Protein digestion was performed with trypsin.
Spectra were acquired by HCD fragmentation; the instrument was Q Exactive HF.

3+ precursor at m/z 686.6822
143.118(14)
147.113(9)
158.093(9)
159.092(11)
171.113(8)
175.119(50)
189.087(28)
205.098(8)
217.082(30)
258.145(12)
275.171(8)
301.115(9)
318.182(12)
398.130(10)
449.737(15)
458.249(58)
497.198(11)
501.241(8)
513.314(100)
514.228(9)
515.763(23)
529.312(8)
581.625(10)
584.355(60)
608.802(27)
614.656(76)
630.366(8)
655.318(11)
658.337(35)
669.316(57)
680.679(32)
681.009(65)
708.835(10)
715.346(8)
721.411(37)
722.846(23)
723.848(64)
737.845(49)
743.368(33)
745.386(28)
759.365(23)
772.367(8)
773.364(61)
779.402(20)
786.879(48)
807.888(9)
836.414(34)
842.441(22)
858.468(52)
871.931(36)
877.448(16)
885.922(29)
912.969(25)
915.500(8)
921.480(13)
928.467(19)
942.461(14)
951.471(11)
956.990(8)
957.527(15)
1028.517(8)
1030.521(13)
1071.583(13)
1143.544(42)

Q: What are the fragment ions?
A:
175.119  y1
513.314  y4
584.355  y5
721.411  y6
458.249  y7^2+
1030.521  y8
515.763  y8^2+
608.802  y9^2+
658.337  y10^2+
779.402  y12^2+
921.480  y15^2+
614.656  y15^3+
217.082  b2
501.241  b5
743.368  b7
842.441  b8
1028.517  b9
1143.544  b10
669.316  b11^2+
737.845  b12^2+
773.364  b13^2+
885.922  b15^2+
942.461  b16^2+
158.093  y1-NH3
449.737  y7-NH3^2+
877.448  y14-NH3^2+
912.969  y15-NH3^2+
189.087  a2
680.679  p-H2O^3+
681.009  p-NH3^3+
159.092  Imm-W

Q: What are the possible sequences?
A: SEAGRIEVWDH(cam)HAPQLR
Estimated confidence: 0.90